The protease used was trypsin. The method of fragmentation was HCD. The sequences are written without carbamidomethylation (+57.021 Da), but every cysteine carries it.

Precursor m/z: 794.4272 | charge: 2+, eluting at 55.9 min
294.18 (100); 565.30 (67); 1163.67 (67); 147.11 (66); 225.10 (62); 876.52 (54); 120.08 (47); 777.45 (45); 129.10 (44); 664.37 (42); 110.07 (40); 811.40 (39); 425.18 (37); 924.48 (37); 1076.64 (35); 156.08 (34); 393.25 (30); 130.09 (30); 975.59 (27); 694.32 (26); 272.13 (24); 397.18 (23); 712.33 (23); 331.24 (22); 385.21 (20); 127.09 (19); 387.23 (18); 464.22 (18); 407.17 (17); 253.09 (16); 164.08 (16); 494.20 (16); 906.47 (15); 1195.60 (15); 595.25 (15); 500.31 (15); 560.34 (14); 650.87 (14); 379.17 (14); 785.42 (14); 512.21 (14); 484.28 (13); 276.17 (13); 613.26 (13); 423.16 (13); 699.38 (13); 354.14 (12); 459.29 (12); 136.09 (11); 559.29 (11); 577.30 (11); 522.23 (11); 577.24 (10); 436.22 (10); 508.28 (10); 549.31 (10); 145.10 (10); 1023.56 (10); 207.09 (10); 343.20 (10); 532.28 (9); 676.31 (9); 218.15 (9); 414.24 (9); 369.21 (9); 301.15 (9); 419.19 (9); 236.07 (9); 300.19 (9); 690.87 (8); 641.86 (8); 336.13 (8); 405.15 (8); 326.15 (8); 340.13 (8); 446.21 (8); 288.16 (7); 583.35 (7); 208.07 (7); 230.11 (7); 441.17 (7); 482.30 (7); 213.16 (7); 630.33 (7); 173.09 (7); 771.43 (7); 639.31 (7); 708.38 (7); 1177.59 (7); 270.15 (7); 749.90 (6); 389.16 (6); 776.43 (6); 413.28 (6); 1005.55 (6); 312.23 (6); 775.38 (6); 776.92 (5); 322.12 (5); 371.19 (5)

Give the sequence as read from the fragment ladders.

The precursor m/z of 794.4272 at charge 2+ translates to a neutral mass of 1586.840 Da.

y series read C-terminus first; origin at water plus a proton (19.018):
y1 147.11: +128.09 = K
y2 294.18: +147.07 = F
y3 393.25: +99.07 = V
y4 508.28: +115.03 = D
y5 565.30: +57.02 = G
y6 664.37: +99.07 = V
y7 777.45: +113.08 = L/I
y8 876.52: +99.07 = V
y9 975.59: +99.07 = V
y10 1076.64: +101.05 = T
y11 1163.67: +87.03 = S
Subtracting the last y ion from MH+: 424.18 = a gap (residues unknown)

b ladder as read from the N-terminus, with a proton (1.007) as the base:
b2 173.09: +172.08 = possibly A + T
b4 425.18: +252.09 = possibly D + H
b5 512.21: +87.03 = S
b6 613.26: +101.05 = T
b7 712.33: +99.07 = V
b8 811.40: +99.07 = V
b9 924.48: +113.08 = L/I
b10 1023.56: +99.08 = V
b12 1195.60: +172.04 = possibly D + G
Last b ion to whole peptide (MH+, less water): 374.24 = a gap (residues unknown)

Together the steps give {172.08}{252.09}STVVLVGDVFK, with each open stretch written as its mass. Each L may be isoleucine.

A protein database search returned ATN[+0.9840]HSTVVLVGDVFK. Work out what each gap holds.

172.08 Da is AT, whose residues add up to 172.085.
252.09 Da is N[+0.9840]H, whose residues add up to 252.086.
The peptide's calculated mass is 1586.830 Da.

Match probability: 99%
Labelled peaks: immonium H at 110.07, immonium F at 120.08, y1-H2O at 129.10, y1-NH3 at 130.09, a2 at 145.10, y1 at 147.11, b2 at 173.09, HS-H2O internal at 207.09, VL internal at 213.16, HS internal at 225.10, N[+0.9840]H internal at 253.09, STV-H2O internal at 270.15, VGD internal at 272.13, y2-H2O at 276.17, STV internal at 288.16, y2 at 294.18, TVV internal at 300.19, VVL internal at 312.23, N[+0.9840]HS-H2O internal at 322.12, HST internal at 326.15, TN[+0.9840]H-H2O internal at 336.13, N[+0.9840]HS internal at 340.13, TN[+0.9840]H internal at 354.14, VGDV internal at 371.19, LVGD internal at 385.21, STVV internal at 387.23, y3 at 393.25, a4 at 397.18, b4-H2O at 407.17, TVVL internal at 413.28, GDVF internal at 419.19, b4 at 425.18, TN[+0.9840]HS internal at 441.17, b5-H2O at 494.20, y4 at 508.28, b5 at 512.21, b11-NH3^2 at 532.28, y5 at 565.30, b6-H2O at 595.25, b6 at 613.26, y12-H2O^2 at 641.86, y12^2 at 650.87, y6 at 664.37, b7-H2O at 694.32, y13-H2O^2 at 699.38, y13^2 at 708.38, b7 at 712.33, y14-H2O^2 at 749.90, y7 at 777.45, precursor-H2O^2 at 785.42, b8 at 811.40, y8 at 876.52, b9-H2O at 906.47, b9 at 924.48, y9 at 975.59, b10 at 1023.56, y10 at 1076.64, y11 at 1163.67, b12-H2O at 1177.59, b12 at 1195.60